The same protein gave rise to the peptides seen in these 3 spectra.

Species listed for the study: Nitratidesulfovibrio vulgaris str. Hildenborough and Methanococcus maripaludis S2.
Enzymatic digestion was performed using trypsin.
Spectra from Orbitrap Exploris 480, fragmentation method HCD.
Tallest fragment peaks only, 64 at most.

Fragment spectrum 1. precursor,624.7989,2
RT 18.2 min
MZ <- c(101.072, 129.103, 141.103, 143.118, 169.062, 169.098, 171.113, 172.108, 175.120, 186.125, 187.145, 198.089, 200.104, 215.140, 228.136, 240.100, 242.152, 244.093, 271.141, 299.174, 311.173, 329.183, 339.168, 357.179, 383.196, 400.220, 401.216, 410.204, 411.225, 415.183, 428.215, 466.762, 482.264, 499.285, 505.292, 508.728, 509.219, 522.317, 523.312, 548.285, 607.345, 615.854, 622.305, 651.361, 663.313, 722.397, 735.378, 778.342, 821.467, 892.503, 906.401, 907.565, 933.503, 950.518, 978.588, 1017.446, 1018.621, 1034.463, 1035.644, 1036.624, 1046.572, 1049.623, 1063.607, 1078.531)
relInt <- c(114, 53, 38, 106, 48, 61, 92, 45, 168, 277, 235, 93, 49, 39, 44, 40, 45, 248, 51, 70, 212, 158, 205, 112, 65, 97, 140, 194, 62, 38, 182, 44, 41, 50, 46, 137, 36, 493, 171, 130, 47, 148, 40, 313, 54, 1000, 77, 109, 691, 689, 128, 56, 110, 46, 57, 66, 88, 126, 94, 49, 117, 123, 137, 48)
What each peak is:
mz,ion
175.120,y1
401.216,y3
548.285,y4
663.313,y5
778.342,y6
906.401,y7
1034.463,y8
215.140,b2
508.728,y8-18^2
509.219,y8-17^2
187.145,a2
101.072,imm Q
Candidates:
- TLQQDDFPER	secure
Probably mixed in: EGGLAVAEPLHR (2+, m/z 624.84): b3 244.093, b4 357.179, b5 428.215, y4 522.317, y5 651.361, y6 722.397, y7 821.467, y8 892.503

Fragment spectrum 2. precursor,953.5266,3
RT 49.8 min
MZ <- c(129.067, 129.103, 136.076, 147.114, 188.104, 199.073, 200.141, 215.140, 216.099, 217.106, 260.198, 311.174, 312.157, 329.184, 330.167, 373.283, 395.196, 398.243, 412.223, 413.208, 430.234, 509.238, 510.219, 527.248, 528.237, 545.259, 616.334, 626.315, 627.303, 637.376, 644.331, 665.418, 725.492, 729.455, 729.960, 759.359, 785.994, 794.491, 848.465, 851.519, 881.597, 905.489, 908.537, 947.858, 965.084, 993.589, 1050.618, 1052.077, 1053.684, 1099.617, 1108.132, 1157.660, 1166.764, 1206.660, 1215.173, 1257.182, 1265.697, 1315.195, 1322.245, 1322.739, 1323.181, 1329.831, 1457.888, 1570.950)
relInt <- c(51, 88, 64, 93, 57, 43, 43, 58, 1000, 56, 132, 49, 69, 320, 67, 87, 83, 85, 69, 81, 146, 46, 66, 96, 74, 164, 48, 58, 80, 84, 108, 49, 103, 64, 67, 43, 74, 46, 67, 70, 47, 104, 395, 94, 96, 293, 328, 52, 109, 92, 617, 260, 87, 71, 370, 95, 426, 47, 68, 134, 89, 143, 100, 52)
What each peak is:
mz,ion
147.114,y1
260.198,y2
373.283,y3
725.492,y7
881.597,y8
1053.684,y10
1166.764,y11
1329.831,y12
665.418,y12^2
1457.888,y13
729.455,y13^2
785.994,y14^2
851.519,y15^2
908.537,y16^2
965.084,y17^2
993.589,y18^2
1050.618,y19^2
1108.132,y20^2
1157.660,y21^2
1215.173,y22^2
1265.697,y23^2
1322.245,y24^2
216.099,b2
329.184,b3
430.234,b4
545.259,b5
644.331,b6
759.359,b7
129.103,y1-18
1099.617,y20-17^2
1206.660,y22-17^2
1257.182,y23-17^2
199.073,b2-17
311.174,b3-18
312.157,b3-17
412.223,b4-18
413.208,b4-17
527.248,b5-18
528.237,b5-17
626.315,b6-18
627.303,b6-17
188.104,a2
616.334,a6
947.858,prec-17^3
215.140,internal LT
330.167,internal LTD
136.076,imm Y
729.960,y13^2 iso1
1322.739,y24^2 iso1
Candidates:
- TNLTDVDNGINMLQYLTARPAAIILK	secure

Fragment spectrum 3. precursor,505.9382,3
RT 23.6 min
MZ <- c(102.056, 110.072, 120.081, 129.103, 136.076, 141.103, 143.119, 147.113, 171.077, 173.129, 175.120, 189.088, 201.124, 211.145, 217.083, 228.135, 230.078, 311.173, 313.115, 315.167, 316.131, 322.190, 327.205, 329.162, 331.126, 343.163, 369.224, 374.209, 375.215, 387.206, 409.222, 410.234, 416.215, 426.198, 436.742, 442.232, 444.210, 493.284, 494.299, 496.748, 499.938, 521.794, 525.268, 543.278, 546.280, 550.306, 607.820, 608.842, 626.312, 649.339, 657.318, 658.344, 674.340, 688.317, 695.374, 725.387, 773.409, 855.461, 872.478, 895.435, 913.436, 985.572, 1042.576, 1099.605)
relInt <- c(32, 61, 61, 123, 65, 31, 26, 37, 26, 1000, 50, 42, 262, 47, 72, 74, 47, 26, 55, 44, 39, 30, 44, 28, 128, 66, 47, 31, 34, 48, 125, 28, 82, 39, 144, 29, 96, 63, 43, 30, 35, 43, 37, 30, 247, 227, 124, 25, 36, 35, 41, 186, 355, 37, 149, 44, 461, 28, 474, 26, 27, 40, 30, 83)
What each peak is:
mz,ion
175.120,y1
322.190,y2
409.222,y3
546.280,y4
674.340,y5
773.409,y6
387.206,y6^2
872.478,y7
436.742,y7^2
493.284,y8^2
1042.576,y9
521.794,y9^2
1099.605,y10
550.306,y10^2
607.820,y11^2
658.344,y12^2
201.124,b2
657.318,y5-17
329.162,y5-17^2
649.339,y12-18^2
626.312,b7-18
725.387,b8-18
173.129,a2
499.938,prec-18^3
189.088,internal TD-28
217.083,internal TD
228.135,internal VQ
230.078,internal DGG
327.205,internal VVQ
331.126,internal TDGG
343.163,internal DGGI
110.072,imm H
120.081,imm F
Candidates:
- SLTDGGIVVQHSFR	secure

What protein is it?
Phosphoribosylaminoimidazolecarboxamide formyltransferase, putative (DVU_3206, Q726E7, Nitratidesulfovibrio vulgaris).

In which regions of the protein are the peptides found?
TLQQDDFPER (94-103), TNLTDVDNGINMLQYLTARPAAIILK (182-207), SLTDGGIVVQHSFR (307-320).

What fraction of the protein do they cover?
Coverage 10% (50/510 residues).